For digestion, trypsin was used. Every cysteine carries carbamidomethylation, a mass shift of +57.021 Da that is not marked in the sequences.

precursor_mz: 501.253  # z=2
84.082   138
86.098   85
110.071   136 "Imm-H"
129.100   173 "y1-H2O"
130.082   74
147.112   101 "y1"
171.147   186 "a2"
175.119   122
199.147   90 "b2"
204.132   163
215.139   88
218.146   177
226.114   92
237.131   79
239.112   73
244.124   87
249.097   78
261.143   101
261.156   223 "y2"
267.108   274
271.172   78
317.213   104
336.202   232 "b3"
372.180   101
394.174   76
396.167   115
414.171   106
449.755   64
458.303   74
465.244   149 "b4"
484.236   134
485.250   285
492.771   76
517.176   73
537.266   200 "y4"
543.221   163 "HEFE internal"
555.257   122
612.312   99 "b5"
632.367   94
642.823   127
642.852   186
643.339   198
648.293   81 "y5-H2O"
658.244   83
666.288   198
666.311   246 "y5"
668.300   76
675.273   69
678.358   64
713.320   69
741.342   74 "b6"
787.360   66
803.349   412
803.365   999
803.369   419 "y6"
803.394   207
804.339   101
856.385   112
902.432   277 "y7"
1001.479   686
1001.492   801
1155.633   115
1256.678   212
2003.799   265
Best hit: VVHEFENK
Assignment confidence: 99%
Competing matches: n/a
Modified residues: none; Elemental formula: C45H68N12O14; Observed mass: 1000.491 Da; Order taken from the database: none